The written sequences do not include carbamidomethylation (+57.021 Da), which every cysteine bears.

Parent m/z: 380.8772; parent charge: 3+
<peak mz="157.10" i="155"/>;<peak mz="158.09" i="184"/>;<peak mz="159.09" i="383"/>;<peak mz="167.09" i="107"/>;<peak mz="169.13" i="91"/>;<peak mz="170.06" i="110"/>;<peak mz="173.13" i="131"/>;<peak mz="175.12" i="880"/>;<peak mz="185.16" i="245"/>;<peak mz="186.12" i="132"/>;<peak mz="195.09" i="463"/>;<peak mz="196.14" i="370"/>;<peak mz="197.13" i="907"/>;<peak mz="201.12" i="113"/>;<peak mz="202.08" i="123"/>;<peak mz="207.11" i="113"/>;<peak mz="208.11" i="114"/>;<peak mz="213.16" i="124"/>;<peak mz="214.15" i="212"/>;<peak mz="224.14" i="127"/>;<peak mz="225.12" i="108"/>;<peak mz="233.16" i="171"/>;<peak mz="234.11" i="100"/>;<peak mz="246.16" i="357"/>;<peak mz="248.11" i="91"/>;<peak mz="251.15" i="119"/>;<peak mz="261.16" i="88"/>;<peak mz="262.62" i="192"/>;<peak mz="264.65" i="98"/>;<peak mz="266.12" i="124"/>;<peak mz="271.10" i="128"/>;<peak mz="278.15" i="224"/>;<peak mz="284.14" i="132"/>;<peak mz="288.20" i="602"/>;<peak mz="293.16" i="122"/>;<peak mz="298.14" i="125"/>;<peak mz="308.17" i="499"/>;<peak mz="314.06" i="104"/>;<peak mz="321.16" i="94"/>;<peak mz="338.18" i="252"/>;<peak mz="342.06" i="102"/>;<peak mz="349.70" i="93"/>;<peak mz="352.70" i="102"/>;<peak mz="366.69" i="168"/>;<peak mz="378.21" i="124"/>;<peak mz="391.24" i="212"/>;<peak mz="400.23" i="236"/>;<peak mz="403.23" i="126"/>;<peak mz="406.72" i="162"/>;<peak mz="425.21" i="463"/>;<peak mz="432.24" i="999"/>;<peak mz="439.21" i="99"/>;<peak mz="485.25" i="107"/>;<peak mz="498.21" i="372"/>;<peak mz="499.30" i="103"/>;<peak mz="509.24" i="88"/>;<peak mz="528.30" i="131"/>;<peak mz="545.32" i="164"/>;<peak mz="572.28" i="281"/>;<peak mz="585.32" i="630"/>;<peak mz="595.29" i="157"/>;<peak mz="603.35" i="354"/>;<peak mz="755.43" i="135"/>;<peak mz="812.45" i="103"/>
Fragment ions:
278.15,y2
391.24,y3
528.30,y4
264.65,y4++
585.32,y5
293.16,y5++
349.70,y6++
755.43,y7
378.21,y7++
812.45,y8
406.72,y8++
432.24,b9++
224.14,b2-H2O
225.12,b2-NH3
425.21,b5-H2O
366.69,b8-H2O++
214.15,a2
202.08,int(SGG)
308.17,int(IGH)
439.21,int(GHLM)
Best candidate: QLSGGIGHLMK
Confidence: 0.99
PTMs: none
Chemical formula: C49H85N15O14S
Precursor error: -2.1 ppm
Explained intensity: 34%
Bonds covered: 7 of 10

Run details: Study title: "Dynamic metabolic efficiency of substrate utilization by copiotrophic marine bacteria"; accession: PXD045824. Species listed for the study: Alteromonas macleodii and Ruegeria pomeroyi DSS-3. The sample: strain: DSS-3; material: cells; medium: acetate. The enzyme used for digestion was trypsin. The mass spectrometer used for acquisition was Orbitrap Fusion.